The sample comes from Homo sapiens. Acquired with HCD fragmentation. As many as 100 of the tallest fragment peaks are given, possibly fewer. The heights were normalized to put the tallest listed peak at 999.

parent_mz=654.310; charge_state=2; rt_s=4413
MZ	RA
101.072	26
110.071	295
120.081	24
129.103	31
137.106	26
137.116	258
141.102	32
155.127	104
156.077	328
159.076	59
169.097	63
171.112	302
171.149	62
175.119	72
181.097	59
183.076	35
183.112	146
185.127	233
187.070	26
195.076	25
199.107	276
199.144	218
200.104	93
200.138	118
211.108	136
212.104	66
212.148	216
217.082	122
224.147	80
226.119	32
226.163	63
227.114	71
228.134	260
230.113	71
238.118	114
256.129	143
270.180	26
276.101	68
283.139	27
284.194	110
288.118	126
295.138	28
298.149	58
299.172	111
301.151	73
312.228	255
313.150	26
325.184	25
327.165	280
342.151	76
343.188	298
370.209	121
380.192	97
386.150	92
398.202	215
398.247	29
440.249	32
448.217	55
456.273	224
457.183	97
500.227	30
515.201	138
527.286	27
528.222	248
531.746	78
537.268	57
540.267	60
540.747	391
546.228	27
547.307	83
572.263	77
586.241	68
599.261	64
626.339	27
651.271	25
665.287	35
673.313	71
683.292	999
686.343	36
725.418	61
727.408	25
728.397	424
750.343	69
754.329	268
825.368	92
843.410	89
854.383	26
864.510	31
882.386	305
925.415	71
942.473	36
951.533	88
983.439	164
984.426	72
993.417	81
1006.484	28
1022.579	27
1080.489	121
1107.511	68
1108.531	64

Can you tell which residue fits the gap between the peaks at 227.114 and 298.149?
The distance between the peaks is 71.035, which fits the residue mass of alanine (A), 71.037.

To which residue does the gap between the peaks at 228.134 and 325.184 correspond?
The match is proline (P): gap 97.050, residue mass 97.053.

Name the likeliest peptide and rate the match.
LNPTGAAPAGC[Carbamidomethyl]AAH (confidence 99%)

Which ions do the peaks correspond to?
683.29 is y7, 540.75 is y12++, 156.08 is y1, 882.39 is y10, 110.07 is imm. H, 327.17 is internal-PTGA, 754.33 is y8, 228.13 is b2, 528.22 is internal-PAGC[Carbamidomethyl]AA, 398.20 is internal-PTGAA, 983.44 is y11, 256.13 is internal-PTG, 515.20 is y5, 211.11 is b2-NH3, 1080.49 is y12, 200.14 is a2, 238.12 is internal-PTG-H2O, 457.18 is internal-PAGC[Carbamidomethyl]A, 200.10 is internal-GAA, 386.15 is internal-PAGC[Carbamidomethyl], 825.37 is y9, 531.75 is y12-H2O++, 342.15 is y7++, 301.15 is internal-TGAA, 230.11 is internal-TGA, 227.11 is y2, 586.24 is y6, 212.10 is internal-TGA-H2O, 298.15 is y3, 537.27 is b6-NH3, 226.12 is internal-PAG, 295.14 is internal-NPT-H2O, 313.15 is internal-NPT, 325.18 is b3

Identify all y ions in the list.
y1, y2, y3, y5, y6, y7, y8, y9, y10, y11 and y12.